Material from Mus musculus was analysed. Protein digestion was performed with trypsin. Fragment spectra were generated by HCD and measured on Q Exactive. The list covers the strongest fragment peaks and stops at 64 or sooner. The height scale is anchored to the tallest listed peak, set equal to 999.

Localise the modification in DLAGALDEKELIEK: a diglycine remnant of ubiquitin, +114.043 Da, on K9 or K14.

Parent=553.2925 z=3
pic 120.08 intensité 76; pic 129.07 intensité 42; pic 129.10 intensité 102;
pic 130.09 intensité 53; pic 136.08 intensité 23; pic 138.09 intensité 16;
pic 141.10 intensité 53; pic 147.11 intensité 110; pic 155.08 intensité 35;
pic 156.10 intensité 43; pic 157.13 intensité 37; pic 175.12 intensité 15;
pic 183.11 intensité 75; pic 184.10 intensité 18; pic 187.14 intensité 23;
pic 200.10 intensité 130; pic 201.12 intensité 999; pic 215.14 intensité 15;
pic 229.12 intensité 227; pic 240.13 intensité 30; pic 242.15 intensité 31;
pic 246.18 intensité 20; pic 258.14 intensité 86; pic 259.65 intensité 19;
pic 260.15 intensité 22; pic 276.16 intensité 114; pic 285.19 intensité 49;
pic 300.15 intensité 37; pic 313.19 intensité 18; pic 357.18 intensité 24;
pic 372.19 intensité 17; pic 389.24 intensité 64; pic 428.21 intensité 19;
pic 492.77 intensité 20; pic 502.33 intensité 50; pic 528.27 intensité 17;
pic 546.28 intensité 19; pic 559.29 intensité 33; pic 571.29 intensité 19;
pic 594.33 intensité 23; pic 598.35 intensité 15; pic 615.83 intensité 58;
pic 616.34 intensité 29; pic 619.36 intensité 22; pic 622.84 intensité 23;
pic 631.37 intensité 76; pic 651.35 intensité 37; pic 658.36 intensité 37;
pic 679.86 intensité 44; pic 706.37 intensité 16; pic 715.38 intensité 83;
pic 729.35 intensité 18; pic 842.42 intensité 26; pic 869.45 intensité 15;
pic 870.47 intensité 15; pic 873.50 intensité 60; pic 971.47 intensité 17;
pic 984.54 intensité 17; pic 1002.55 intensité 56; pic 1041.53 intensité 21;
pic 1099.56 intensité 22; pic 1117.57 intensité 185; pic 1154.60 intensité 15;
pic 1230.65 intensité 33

K9 fits y1 at 147.11, y2 at 276.16 and y5 at 631.37; the alternative, K14, fails to. The modification resides on K9; written in full, DLAGALDEK(+114.04)ELIEK.

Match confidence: 0.99
Explained peaks: internal AG (129.07); y1-H2O (129.10); y1-NH3 (130.09); y1 (147.11); internal AGA (200.10); a2 (201.12); b2 (229.12); internal LAG (242.15); y2-H2O (258.14); y2 (276.16); b3 (300.15); internal LAGA (313.19); b4 (357.18); internal EK(+114.04) (372.19); y3 (389.24); b5 (428.21); y7-H2O 2+ (492.77); y4 (502.33); y8 2+ (559.29); internal K(+114.04)ELI (598.35); y9 2+ (615.83); y5 (631.37); y10 2+ (651.35); y11 2+ (679.86); y12-H2O 2+ (706.37); y12 2+ (715.38); y6 (873.50); y7-H2O (984.54); y7 (1002.55); y8-H2O (1099.56); y8 (1117.57); y9 (1230.65)